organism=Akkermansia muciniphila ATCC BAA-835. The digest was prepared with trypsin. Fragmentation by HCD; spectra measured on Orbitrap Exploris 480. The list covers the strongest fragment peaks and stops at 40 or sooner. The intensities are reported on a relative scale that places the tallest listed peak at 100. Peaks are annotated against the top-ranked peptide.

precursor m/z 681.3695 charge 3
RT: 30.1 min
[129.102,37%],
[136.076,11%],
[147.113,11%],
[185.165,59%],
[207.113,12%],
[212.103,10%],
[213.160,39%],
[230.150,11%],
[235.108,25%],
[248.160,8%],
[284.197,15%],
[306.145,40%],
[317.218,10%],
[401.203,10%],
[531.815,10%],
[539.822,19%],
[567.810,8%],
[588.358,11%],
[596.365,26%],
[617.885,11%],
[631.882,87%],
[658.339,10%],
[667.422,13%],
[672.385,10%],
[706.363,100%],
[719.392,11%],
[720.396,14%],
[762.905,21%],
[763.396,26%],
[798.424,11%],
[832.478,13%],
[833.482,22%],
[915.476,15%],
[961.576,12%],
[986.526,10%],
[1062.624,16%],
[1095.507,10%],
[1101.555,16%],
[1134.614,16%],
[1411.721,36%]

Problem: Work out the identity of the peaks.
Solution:
129.102,y1-H2O
136.076,imm. Y
147.113,y1
185.165,a2
207.113,internal AY-CO
212.103,internal PN
213.160,b2
235.108,internal AY
284.197,b3
306.145,internal AYA
317.218,y3
658.339,y6
706.363,y13++
762.905,y14++
798.424,y15++
986.526,y9
1101.555,y10
1411.721,y13

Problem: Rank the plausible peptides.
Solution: LVAYALPNVDATRPEDLGK, probability 0.99